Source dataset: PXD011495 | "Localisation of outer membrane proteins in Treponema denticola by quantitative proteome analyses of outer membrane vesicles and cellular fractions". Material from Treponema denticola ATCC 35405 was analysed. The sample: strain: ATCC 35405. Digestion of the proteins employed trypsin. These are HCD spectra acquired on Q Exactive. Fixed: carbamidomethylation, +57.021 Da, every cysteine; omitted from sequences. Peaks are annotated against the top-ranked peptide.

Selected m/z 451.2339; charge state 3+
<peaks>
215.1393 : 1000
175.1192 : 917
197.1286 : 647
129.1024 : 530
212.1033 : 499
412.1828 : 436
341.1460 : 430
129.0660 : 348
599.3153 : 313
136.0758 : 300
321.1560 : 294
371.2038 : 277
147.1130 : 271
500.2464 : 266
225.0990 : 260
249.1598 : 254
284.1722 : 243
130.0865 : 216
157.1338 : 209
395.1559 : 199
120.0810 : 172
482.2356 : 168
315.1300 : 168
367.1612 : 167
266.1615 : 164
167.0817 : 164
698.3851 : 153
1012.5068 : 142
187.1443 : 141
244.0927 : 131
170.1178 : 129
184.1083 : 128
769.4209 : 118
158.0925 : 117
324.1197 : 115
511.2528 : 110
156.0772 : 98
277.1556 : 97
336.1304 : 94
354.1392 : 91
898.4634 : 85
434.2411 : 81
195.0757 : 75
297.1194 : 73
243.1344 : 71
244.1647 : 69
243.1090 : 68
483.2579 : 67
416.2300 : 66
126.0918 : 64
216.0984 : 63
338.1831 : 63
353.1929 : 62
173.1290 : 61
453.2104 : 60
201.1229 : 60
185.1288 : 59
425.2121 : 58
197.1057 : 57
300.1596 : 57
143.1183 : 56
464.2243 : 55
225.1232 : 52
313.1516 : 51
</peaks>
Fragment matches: 215.1393 -> a2, 129.1024 -> y1-H2O, 412.1828 -> internal PNEA, 341.1460 -> internal PNE, 599.3153 -> y5, 371.2038 -> y3, 147.1130 -> y1, 500.2464 -> y4, 284.1722 -> y2, 130.0865 -> y1-NH3, 482.2356 -> y4-H2O, 315.1300 -> internal NEA, 266.1615 -> y2-H2O, 698.3851 -> y6, 1012.5068 -> y9, 769.4209 -> y7, 511.2528 -> internal PNEAV, 336.1304 -> internal ESH-H2O, 354.1392 -> internal ESH, 898.4634 -> y8, 297.1194 -> internal NEA-H2O, 243.1344 -> b2, 353.1929 -> y3-H2O, 453.2104 -> internal VESH, 300.1596 -> y5 2+, 225.1232 -> b2-H2O
Possible identities:
  EIPNEAVVESHK - 99%
Elemental formula: C58H94N16O21; Monoisotopic mass: 1350.6779 Da; Bond coverage: 10 of 11; Source protein: Proline--tRNA ligase (proS, Q73KJ8); Residues: 13-24; Protein's organism: Treponema denticola; Residues the ladder does not order: E1-I2